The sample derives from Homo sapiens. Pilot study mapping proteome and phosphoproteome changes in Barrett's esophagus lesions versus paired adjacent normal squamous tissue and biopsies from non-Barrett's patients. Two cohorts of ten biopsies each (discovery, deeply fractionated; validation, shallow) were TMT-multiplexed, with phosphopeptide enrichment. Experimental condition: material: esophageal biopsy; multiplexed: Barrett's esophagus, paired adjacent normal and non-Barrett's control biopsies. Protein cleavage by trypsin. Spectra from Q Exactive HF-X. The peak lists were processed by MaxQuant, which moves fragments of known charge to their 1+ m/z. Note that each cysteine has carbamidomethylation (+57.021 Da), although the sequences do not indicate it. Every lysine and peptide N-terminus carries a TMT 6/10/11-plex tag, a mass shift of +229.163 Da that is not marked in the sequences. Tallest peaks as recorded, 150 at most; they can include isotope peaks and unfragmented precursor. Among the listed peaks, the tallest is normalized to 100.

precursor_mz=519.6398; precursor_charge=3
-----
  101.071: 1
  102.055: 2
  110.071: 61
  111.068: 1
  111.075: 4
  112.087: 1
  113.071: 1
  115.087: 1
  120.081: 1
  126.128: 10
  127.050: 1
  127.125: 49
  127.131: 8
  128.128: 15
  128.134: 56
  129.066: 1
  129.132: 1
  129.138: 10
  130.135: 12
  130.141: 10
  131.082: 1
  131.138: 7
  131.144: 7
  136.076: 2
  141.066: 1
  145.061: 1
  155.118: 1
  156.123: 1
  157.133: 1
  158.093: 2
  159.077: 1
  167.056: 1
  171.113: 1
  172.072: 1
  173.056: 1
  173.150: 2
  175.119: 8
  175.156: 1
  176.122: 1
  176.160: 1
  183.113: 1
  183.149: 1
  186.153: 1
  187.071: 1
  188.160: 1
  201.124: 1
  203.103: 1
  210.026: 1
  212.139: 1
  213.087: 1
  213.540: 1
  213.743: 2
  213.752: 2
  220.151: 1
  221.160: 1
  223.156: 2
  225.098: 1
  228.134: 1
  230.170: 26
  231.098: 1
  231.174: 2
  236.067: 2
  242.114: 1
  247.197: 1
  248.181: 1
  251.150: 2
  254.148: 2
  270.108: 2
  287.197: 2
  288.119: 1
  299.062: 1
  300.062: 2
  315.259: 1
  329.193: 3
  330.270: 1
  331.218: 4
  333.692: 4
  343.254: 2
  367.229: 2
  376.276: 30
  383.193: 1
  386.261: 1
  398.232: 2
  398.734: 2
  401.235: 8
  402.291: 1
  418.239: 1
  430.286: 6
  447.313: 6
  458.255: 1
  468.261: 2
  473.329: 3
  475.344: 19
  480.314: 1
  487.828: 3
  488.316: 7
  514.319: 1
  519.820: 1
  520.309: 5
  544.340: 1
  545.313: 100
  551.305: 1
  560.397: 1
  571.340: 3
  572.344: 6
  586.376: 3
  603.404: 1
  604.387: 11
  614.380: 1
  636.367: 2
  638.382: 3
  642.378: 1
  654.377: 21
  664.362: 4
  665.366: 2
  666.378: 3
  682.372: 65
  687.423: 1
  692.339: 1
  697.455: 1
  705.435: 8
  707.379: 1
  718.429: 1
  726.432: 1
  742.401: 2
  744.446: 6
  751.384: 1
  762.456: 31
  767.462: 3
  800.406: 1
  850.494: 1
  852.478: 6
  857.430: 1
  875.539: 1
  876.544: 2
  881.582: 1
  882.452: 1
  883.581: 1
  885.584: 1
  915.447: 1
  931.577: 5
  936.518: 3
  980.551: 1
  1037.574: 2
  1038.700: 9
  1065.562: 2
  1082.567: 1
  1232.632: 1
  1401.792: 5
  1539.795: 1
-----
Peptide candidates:
* TVDHLGTEVK (confidence 0.99)
Modifications: only the fixed ones
Molecular formula: C63[13C]8H119N15[15N]2O21
Theoretical neutral mass: 1555.8976 Da
Error: +0.0 ppm
Share of listed intensity explained: 78%
Bond coverage: 9 of 9
Protein: Placenta-specific protein 9 (PLAC9, Q5JTB6)
Measured neutral mass: 1555.898 Da
Residues the ladder does not order: none
Fragment annotation:
y1 376.276
y2 475.344
y3 604.387
y4 705.435
y5 762.456
y6 875.539
b1 331.218
b2 430.286
b3 545.313
b4 682.372
b5++ 398.232
b6 852.478
b8 1082.567
y3-H2O 586.376
y4-H2O 687.423
y5-H2O 744.446
b4-H2O 664.362
b7-H2O++ 468.261
a2 402.291
a4 654.377
GT-CO internal 131.082
GT-H2O internal 141.066
GT internal 159.077
LG internal 171.113
TE-CO internal 203.103
TE-H2O internal 213.087
HL-CO internal 223.156
TE internal 231.098
HL internal 251.150
GTE-H2O internal 270.108
GTE internal 288.119
imm. E 102.055
imm. H 110.071
whole tag 230.170
reporter 126.128
reporter 127.125
reporter 127.131
reporter 128.128
reporter 128.134
reporter 129.132
reporter 129.138
reporter 130.135
reporter 130.141
reporter 131.138
reporter 131.144
imm. H iso1 111.075
whole tag iso1 231.174
b4-H2O iso1 665.366